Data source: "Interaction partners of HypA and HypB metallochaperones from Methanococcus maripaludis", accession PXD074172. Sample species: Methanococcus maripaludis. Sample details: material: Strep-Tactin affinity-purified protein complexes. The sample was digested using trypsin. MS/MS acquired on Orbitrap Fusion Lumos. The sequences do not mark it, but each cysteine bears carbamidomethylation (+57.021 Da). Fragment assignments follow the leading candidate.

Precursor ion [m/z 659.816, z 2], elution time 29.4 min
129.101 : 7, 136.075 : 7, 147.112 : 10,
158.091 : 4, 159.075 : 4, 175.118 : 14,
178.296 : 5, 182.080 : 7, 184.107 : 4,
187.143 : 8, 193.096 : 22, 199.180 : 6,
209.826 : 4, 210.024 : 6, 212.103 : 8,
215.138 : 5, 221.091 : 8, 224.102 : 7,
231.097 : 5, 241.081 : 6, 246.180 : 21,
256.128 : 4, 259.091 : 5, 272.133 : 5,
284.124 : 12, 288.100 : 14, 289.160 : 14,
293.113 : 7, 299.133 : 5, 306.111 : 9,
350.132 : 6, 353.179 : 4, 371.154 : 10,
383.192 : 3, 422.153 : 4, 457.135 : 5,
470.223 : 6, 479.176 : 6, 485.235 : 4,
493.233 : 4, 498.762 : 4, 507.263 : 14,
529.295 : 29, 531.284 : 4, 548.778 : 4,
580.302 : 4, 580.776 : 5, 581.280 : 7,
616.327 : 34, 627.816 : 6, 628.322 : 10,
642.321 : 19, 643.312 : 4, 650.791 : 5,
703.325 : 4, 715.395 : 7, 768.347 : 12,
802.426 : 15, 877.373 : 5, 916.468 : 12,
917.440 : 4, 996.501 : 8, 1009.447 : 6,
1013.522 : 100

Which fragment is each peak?
y1 +K	147.112
y2 +V	246.180
y5 +PAD	529.295
y6 +S	616.327
y7 +V	715.395
y8 +S	802.426
y9 +N	916.468
y10 +P	1013.522
y10 2+	507.263
y11 2+ +M[+15.9949]	580.776
b2 +AS	159.075
b3 +M[+15.9949]	306.111
y1-H2O	129.101
y10-NH3	996.501
b3-H2O	288.100
b11-CH4SO	1009.447
precursor-CH4SO 2+	627.816
int(PN-CO)	184.107
int(PN)	212.103
int(SPA)	256.128
int(PAD)	284.124
int(PNS)	299.133
int(SPAD)	371.154
int(PADV)	383.192
int(PNSVS)	485.235

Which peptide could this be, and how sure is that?
ASM[+15.9949]PNSVSPADVK
Match probability: 99%

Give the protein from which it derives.
Archaeal Lon protease (HNP85_000895, A0A8T4GZQ2), residues 171 to 183; the same sequence is also encoded elsewhere (other genes: 6).

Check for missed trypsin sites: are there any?
No site was missed.

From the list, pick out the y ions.
y1, y2, y5, y6, y7, y8, y9, y10 and y11.